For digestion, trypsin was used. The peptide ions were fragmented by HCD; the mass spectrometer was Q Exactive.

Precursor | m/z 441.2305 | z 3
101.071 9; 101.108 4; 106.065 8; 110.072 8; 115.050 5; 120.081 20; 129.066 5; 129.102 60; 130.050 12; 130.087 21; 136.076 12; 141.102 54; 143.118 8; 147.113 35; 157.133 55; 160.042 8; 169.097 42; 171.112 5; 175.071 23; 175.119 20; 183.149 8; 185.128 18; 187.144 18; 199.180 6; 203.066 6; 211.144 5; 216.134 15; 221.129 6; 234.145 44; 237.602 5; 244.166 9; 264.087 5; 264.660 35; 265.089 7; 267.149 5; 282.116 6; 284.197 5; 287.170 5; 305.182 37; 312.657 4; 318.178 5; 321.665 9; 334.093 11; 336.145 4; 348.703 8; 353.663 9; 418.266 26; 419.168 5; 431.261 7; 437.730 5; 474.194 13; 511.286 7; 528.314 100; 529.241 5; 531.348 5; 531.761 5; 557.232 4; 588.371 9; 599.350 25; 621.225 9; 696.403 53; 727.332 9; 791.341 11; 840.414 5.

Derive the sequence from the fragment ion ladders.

From precursor m/z 441.2305 and charge 3+, the neutral mass comes to 1320.670 Da.

y ions, from the C-terminus, starting at water plus a proton (19.018):
y1 147.113: +128.095 = K
y2 234.145: +87.032 = S
y3 305.182: +71.037 = A
y4 418.266: +113.084 = L/I
y5 531.348: +113.082 = L/I
y6 588.371: +57.023 = G
From the last y ion to the whole peptide (MH+): 733.31 = an open gap

From the N-terminus, the b series, with one proton (1.007) as its origin:
b2 203.066: +202.059 = a mass that would fit A + M, or D + S
b4 474.194: +271.128 = a mass that would fit D + R
b5 621.225: +147.031 = M(+15.99)
b7 791.341: +170.116 = a mass that would fit A + V, or G + L/I

The complement of y 588.371 lies 113.09 from b 621.225: L/I

Together the steps give (202.059 Da)(271.128 Da)M[+15.9949]LGLLASK, with each open stretch written as its mass. Leu and Ile weigh the same, so both are written L.

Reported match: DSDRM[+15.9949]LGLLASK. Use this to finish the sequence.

DS accounts for the 202.059 gap (calc. 202.059).
DR accounts for the 271.128 gap (calc. 271.128).
Its calculated mass is 1320.671 Da, and the precursor gives 1320.670.

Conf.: very high
Interpreted peaks: y1 = 147.113 | y2 = 234.145 | y3 = 305.182 | y4 = 418.266 | y5 = 531.348 | y6 = 588.371 | b2 = 203.066 | b4 = 474.194 | b4++ = 237.602 | b5 = 621.225 | b7 = 791.341 | y1-H2O = 129.102 | y1-NH3 = 130.087 | y2-H2O = 216.134 | y3-H2O = 287.170 | b5-CH4SO = 557.232 | b7-CH4SO = 727.332 | a2 = 175.071 | int. LGL = 284.197 | int. DRM[+15.9949] = 419.168 | Imm-K = 101.108